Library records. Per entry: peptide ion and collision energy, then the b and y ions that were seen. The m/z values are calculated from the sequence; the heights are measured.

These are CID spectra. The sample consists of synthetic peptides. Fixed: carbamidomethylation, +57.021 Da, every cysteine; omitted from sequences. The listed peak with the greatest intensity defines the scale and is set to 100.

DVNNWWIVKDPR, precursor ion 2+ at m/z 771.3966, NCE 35
272.172 100 y2
329.146 10 b3
387.199 15 y3
457.266 1 y7 2+
515.294 17 y4
607.327 6 y9 2+
614.362 2 y5
629.268 40 b5
635.814 2 b10 2+
664.349 17 y10 2+
684.341 10 b11 2+
713.883 12 y11 2+
727.446 3 y6
815.347 11 b6
913.525 24 y7
928.431 2 b7
1027.500 40 b8
1155.595 16 b9
1213.648 5 y9
1270.621 77 b10

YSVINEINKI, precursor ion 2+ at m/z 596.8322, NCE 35
251.103 5 b2
260.197 9 y2
350.171 7 b3
374.240 13 y3
463.255 12 b4
471.785 2 y8 2+
487.324 8 y4
515.301 2 y9 2+
531.285 100 b9 2+
577.298 5 b5
616.366 4 y5
706.341 10 b6
730.409 31 y6
819.425 20 b7
843.493 18 y7
933.468 19 b8
942.562 12 y8
1029.594 3 y9
1061.563 9 b9

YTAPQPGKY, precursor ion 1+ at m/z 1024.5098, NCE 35
310.176 2 y2
367.198 3 y3
464.250 100 y4
561.267 18 b5
689.362 87 y6
715.341 4 b7
760.399 30 y7
843.436 22 b8
861.446 7 y8

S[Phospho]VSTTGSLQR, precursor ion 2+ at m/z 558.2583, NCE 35
175.119 15 y1
267.074 36 b2
303.178 24 y2
331.185 1 y6 2+
354.106 20 b3
416.262 15 y3
425.225 13 y8 2+
455.154 8 b4
474.759 4 y9 2+
503.294 25 y4
613.223 2 b6
661.363 48 y6
700.255 3 b7
762.410 41 y7
813.339 19 b8
849.442 100 y8
941.398 12 b9

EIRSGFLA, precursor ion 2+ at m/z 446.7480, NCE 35
203.139 16 y2
243.134 4 b2
345.682 4 b6 2+
382.227 3 y7 2+
399.235 8 b3
402.224 100 b7 2+
494.261 3 y5
543.289 1 b5
650.362 5 y6
690.357 21 b6
803.441 9 b7

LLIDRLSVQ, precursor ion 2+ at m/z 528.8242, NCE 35
227.175 27 b2
246.145 15 y2
333.177 6 y3
340.259 4 b3
406.255 2 b7 2+
415.740 18 y7 2+
446.261 7 y4
455.286 7 b4
472.282 5 y8 2+
602.362 6 y5
611.388 8 b5
717.389 31 y6
724.472 19 b6
811.504 31 b7
830.473 100 y7
910.572 72 b8
943.557 3 y8

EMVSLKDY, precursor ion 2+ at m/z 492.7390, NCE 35
182.081 11 y1
261.090 7 b2
297.108 9 y2
313.163 1 y5 2+
360.159 4 b3
362.697 22 y6 2+
402.202 3 b7 2+
425.203 100 y3
447.191 3 b4
538.287 18 y4
560.275 1 b5
625.319 59 y5
688.370 3 b6
724.388 18 y6
803.397 5 b7

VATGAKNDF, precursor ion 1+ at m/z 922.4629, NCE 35
400.219 18 b5
523.251 28 y4
528.314 13 b6
594.288 9 y5
642.357 23 b7
651.310 24 y6
752.357 61 y7
757.384 100 b8
823.394 5 y8

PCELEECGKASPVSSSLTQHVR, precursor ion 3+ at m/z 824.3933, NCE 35
258.091 10 b2
274.187 4 y2
377.222 2 y6 2+
387.133 19 b3
411.246 13 y3
464.254 6 y8 2+
500.217 22 b4
507.770 12 y9 2+
539.305 25 y4
552.228 8 b9 2+
557.304 4 y10 2+
587.747 7 b10 2+
605.831 64 y11 2+
629.260 24 b5
631.263 22 b11 2+
640.353 63 y5
649.347 23 y12 2+
679.789 6 b12 2+
684.865 18 y13 2+
729.324 20 b13 2+
748.913 22 y14 2+
753.437 43 y6
758.303 39 b6
772.840 18 b14 2+
777.423 18 y15 2+
816.356 23 b15 2+
840.469 36 y7
857.439 46 y16 2+
859.872 8 b16 2+
916.414 14 b17 2+
918.333 17 b7
921.960 63 y17 2+
927.501 41 y8
975.355 8 b8
986.481 67 y18 2+
1014.533 89 y9
1030.967 10 b19 2+
1043.023 66 y19 2+
1099.496 40 b20 2+
1103.450 11 b9
1107.545 100 y20 2+
1113.601 12 y10
1149.031 19 b21 2+
1174.487 14 b10
1187.560 31 y21 2+
1210.654 52 y11
1261.519 27 b11
1297.686 22 y12
1358.572 1 b12
1368.723 12 y13
1457.640 2 b13

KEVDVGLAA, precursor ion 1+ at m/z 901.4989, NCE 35
258.145 2 b2
357.213 9 b3
472.240 21 b4
545.293 1 y6
571.309 31 b5
628.330 9 b6
644.361 2 y7
741.414 80 b7
773.404 1 y8
812.451 100 b8

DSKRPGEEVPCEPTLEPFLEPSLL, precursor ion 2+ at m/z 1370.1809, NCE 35
429.271 10 y4
487.262 11 b4
558.313 2 y5
584.315 2 b5
671.397 2 y6
770.379 6 b7
848.404 1 b15 2+
899.422 19 b8
912.925 3 b16 2+
915.519 36 y8
998.490 46 b9
1034.986 6 b18 2+
1044.561 6 y9
1091.528 20 b19 2+
1095.543 2 b10
1156.049 100 b20 2+
1157.645 35 y10
1205.104 5 y21 2+
1248.092 9 b22 2+
1255.574 4 b11
1304.634 34 b23 2+
1312.667 59 y23 2+
1355.746 7 y12
1384.616 34 b12
1481.669 2 b13
1484.788 7 y13
1582.717 3 b14
1695.801 16 b15
1741.872 26 y15
1824.843 62 b16
1840.940 2 y16

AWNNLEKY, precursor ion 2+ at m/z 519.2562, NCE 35
182.081 94 y1
258.124 25 b2
276.655 1 y4 2+
310.176 26 y2
372.167 5 b3
428.719 100 b7 2+
439.219 27 y3
483.738 10 y7 2+
486.210 5 b4
552.303 7 y4
599.294 13 b5
666.346 12 y5
728.336 23 b6
780.389 58 y6
856.431 96 b7

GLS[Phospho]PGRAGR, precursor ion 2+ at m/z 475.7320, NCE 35
175.119 1 y1
232.140 2 y2
258.654 1 y5 2+
303.178 7 y3
307.180 100 y6 2+
338.111 5 b3
390.679 24 y7 2+
447.221 1 y8 2+
459.279 2 y4
613.353 11 y6
648.286 4 b6
719.324 2 b7
776.345 1 b8